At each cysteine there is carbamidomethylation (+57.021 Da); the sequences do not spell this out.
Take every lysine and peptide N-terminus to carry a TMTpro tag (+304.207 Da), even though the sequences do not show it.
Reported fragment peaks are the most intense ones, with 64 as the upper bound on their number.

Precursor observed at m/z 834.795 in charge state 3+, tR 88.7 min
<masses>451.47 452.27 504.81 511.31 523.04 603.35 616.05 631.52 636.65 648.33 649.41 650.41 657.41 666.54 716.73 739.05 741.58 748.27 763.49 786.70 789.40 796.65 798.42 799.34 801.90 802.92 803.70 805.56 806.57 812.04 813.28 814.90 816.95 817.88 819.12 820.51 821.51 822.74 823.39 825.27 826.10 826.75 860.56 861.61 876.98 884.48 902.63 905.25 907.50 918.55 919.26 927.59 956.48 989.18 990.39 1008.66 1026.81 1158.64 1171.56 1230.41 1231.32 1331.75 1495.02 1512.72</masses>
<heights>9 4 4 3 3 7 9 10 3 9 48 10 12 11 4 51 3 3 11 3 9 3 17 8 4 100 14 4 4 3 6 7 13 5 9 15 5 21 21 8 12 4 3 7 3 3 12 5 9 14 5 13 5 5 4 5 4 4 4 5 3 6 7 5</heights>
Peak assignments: y1 +K 451.47, y3 +PT 649.41, y4 +N 763.49, y5 +G 820.51, y6 +S 907.50, y7 +T 1008.66, y7++ 504.81, y8 +Y 1171.56, b6 902.63, b9++ +SQL 616.05, b10 +T 1331.75, b10++ 666.54, b12++ +YT 798.42, b15++ +SGN 927.59, y3-H2O 631.52, y14-H2O++ 876.98, b6-H2O 884.48, b10-H2O++ 657.41, b11-H2O++ 739.05, b14-H2O++ 861.61, b15-H2O++ 918.55, b5 or b12-H2O++ 789.40, y3 iso1 650.41, y5 iso1 821.51
Candidate sequences:
1) QALN(deam)GLSQLTYTSGNPTK	highly likely
2) Q(deam)ALNGLSQLTYTSGNPTK	less likely
These differ only in where the modification sits.
Mods: deamidation on N4 | Bonds covered: 9 of 17 | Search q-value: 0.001 | Taxon: Homo sapiens | Precursor neutral mass: 2501.363 Da

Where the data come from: Organism: Homo sapiens. Protease: trypsin. Instrument and fragmentation method: Orbitrap Fusion Lumos, CID. The fragment scans are low resolution (about ±0.5 m/z).